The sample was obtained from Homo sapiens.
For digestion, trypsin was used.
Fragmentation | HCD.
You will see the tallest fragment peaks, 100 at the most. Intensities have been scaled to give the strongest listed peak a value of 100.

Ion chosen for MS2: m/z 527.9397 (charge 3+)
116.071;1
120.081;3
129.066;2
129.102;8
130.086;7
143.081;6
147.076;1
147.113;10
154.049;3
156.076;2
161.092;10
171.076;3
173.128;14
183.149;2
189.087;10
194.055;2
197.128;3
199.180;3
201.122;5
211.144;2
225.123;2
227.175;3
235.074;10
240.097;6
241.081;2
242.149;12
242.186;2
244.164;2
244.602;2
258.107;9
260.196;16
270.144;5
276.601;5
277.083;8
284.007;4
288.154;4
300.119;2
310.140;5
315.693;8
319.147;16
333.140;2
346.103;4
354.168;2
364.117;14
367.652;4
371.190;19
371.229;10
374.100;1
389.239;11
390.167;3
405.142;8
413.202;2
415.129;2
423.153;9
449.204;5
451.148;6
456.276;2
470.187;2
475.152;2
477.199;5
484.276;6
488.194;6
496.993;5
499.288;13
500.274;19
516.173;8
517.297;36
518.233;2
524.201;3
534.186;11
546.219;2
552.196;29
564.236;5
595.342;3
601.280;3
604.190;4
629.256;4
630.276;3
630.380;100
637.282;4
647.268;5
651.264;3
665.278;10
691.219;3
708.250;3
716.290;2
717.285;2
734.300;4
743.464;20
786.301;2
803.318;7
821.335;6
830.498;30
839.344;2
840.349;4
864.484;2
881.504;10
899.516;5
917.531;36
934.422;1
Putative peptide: TSSM(+15.99)EISSILQELK [very high, 99%]
Modifications: oxidation on M4; Chemical formula: C66H116N16O26S; Mass error: +0.3 ppm; Matched intensity: 77%; Backbone bonds with an ion: 11 of 13; Neutral mass: 1580.797 Da
Fragment annotation:
129.10: y1-H2O
130.09: y1-NH3
147.11: y1
161.09: a2
171.08: b2-H2O
173.13: int IS-CO
189.09: b2
199.18: int IL-CO
201.12: int IS
227.18: int IL
235.07: int SM(+15.99)
242.15: int LQ
242.19: y2-H2O
258.11: b3-H2O
260.20: y2
270.14: int ISS-H2O
277.08: int M(+15.99)E
288.15: int ISS
315.69: y5^2+
346.10: int SM(+15.99)E-H2O
364.12: int SM(+15.99)E
371.19: int LQE
371.23: y3-H2O
389.24: y3
390.17: int M(+15.99)EI
405.14: b4-H2O
423.15: b4
451.15: int SSM(+15.99)E
477.20: int SM(+15.99)EI
484.28: int ILQE
499.29: y4-H2O
500.27: y4-NH3
517.30: y4
524.20: a5
534.19: b5-H2O
552.20: b5
601.28: b6-CH4SO
630.38: y5
637.28: a6
647.27: b6-H2O
665.28: b6
734.30: b7-H2O
743.46: y6
821.34: b8-H2O
830.50: y7
839.34: b8
899.52: y8-H2O
917.53: y8
934.42: b9-H2O